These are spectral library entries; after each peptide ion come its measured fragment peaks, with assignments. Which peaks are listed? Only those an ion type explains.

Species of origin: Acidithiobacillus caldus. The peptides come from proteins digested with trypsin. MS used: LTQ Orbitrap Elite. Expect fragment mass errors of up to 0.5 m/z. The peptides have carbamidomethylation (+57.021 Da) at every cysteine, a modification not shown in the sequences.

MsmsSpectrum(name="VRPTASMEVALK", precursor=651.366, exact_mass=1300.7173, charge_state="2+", msms=[(238.22, 1, "b2-H2O"), (239.13, 33, "b2-NH3"), (242.18, 5, "y2-H2O"), (256.17, 19, "b2"), (260.21, 11, "y2"), (325.25, 3, "a3"), (331.24, 11, "y3"), (430.36, 28, "y4"), (436.74, 27, "b8++"), (437.27, 7, "b4-NH3"), (486.29, 41, "b9++"), (521.79, 22, "b10++"), (523.82, 12, "y10++"), (578.37, 9, "b11++"), (642.44, 47, "precursor-H2O++"), (715.47, 2, "a7"), (743.55, 13, "b7"), (744.40, 4, "b7 isotope"), (777.52, 7, "y7"), (848.64, 4, "y8"), (872.52, 100, "b8"), (873.52, 19, "b8 isotope"), (949.47, 2, "y9"), (971.61, 40, "b9"), (972.64, 16, "b9 isotope"), (1028.58, 3, "y10-H2O"), (1042.61, 86, "b10"), (1043.64, 29, "b10 isotope"), (1046.63, 77, "y10"), (1047.66, 23, "y10 isotope"), (1127.68, 7, "a11"), (1155.69, 70, "b11"), (1156.75, 33, "b11 isotope")])
Certainty: 99%

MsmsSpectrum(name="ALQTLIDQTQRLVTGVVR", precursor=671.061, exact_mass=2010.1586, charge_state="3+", msms=[(313.12, 9, "b3"), (373.18, 4, "y3"), (430.24, 30, "y4"), (431.24, 6, "y4 isotope"), (442.20, 15, "b8++"), (499.28, 8, "a5"), (509.29, 15, "b5-H2O"), (527.31, 20, "b5"), (531.31, 45, "y5"), (557.30, 11, "b10++"), (609.70, 21, "y16+++"), (634.85, 44, "b11++"), (686.39, 33, "y12++"), (691.41, 46, "b12++"), (740.95, 40, "b13++"), (742.94, 100, "y13++"), (743.43, 65, "y7"), (791.44, 63, "b14++"), (799.49, 13, "y14++"), (850.01, 47, "y15++"), (883.50, 20, "b8"), (899.46, 21, "y8"), (905.03, 14, "y16-H2O++"), (914.05, 16, "y16++"), (984.53, 5, "b9"), (1268.73, 1, "b11")])
Certainty: 99%